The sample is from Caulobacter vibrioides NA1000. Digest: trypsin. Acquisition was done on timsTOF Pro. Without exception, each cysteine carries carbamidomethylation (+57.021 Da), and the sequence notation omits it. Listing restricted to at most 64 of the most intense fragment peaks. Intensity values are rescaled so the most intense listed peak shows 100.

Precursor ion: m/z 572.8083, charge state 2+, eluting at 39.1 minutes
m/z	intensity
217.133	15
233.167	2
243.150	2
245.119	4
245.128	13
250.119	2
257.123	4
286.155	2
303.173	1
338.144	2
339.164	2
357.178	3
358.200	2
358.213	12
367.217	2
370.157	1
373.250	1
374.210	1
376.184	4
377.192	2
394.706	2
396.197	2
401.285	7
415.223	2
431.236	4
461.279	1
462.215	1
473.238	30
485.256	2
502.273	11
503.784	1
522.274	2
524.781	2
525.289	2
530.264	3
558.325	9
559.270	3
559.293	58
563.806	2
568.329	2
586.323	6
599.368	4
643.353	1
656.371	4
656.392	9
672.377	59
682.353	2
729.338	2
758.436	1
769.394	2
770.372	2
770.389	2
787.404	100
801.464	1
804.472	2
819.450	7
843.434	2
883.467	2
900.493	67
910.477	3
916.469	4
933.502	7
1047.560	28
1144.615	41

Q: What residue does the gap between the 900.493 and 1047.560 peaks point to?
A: Peak-to-peak difference 147.067; matches phenylalanine (F), residue mass 147.068.

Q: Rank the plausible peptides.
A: PFIDLGAQQR (confident, 99%)

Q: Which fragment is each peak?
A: 217.133 = a2; 245.128 = b2; 257.123 = int QQ; 286.155 = y2-NH3; 303.173 = y2; 357.178 = int DLGA; 358.213 = b3; 376.184 = int FID; 431.236 = y3; 473.238 = b4; 502.273 = y4; 558.325 = a5; 559.293 = y5; 563.806 = precursor-H2O²⁺; 586.323 = b5; 643.353 = b6; 672.377 = y6; 769.394 = y7-H2O; 770.372 = y7-NH3; 787.404 = y7; 883.467 = y8-NH3; 900.493 = y8; 1047.560 = y9; 1144.615 = precursor

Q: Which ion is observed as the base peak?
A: m/z 787.404 represents y7, namely the last 7 residues (DLGAQQR), charge 1+.